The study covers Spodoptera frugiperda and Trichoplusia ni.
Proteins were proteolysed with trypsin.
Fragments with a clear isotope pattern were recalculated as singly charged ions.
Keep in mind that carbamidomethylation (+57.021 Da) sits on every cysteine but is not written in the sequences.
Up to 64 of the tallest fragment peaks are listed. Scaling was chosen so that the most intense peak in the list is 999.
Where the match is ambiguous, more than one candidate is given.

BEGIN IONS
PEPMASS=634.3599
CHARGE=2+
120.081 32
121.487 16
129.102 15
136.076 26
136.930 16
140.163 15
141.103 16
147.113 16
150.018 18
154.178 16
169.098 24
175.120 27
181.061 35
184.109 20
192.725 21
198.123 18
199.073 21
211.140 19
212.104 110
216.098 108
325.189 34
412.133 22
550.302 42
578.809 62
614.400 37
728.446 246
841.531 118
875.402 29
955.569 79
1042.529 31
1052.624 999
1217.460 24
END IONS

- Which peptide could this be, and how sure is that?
  SQPNINAILAAR (prob. 99%)

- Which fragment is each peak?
  175.12: y(1), 184.11: int(PN-CO), 199.07: b(2)-NH3, 212.10: int(PN), 216.10: b(2), 325.19: int(PNI), 614.40: y(6), 728.45: y(7), 841.53: y(8), 955.57: y(9), 1052.62: y(10)

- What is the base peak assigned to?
  m/z 1052.624 is assigned as y(10), that is, the last 10 residues (PNINAILAAR), charge 1+.

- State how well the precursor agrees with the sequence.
  The calculated m/z is 634.3595, so the error is +0.6 ppm.

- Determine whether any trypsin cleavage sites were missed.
  Missed sites: 0.